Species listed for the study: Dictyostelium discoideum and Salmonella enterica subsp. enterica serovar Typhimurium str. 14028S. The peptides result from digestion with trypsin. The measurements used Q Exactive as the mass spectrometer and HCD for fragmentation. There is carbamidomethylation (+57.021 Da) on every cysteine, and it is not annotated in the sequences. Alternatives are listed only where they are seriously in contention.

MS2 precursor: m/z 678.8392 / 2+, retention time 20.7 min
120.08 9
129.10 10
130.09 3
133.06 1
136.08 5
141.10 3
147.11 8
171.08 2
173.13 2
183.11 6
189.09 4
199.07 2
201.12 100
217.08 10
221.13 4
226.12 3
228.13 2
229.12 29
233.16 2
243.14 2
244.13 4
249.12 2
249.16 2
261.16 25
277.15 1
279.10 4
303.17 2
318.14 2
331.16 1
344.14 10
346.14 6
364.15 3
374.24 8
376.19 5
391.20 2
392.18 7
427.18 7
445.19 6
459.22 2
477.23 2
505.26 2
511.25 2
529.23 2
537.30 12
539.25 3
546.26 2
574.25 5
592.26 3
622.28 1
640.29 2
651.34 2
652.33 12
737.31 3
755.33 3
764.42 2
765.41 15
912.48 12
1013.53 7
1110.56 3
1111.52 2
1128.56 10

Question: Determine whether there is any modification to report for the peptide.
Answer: Yes, it has deamidation on N7.

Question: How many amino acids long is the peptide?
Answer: The peptide is 11 residues long.

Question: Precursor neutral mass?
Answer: It is 1355.664 Da, since (m/z − 1.00728) × 2 gives that value.

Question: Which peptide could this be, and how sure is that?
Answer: DLDTFIN[Deamidated]YINK
Assignment confidence: 99%
Other candidates: none

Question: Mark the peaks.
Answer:
201.12	a2
229.12	b2
261.16	y2
765.41	y6
912.48	y7
537.30	y4
652.33	y5
344.14	b3
129.10	y1-H2O
1128.56	y9
217.08	int(DT)
120.08	imm F
374.24	y3
147.11	y1
1013.53	y8
392.18	int(IN[Deamidated]Y)
427.18	b4-H2O
445.19	b4
346.14	int(DTF-H2O)
136.08	imm Y
376.19	int(FIN[Deamidated])
574.25	b5-H2O
189.09	int(DT-CO)
244.13	y2-NH3
279.10	int(N[Deamidated]Y)
221.13	int(TF-CO)
130.09	y1-NH3
539.25	int(FIN[Deamidated]Y)
364.15	int(DTF)
592.26	b5
249.16	int(YI-CO)
477.23	int(LDTF)
249.12	int(TF)
199.07	int(DT-H2O)
391.20	int(YIN)
505.26	int(IN[Deamidated]YI)
1111.52	y9-NH3
243.14	y2-H2O
228.13	int(IN)
277.15	int(YI)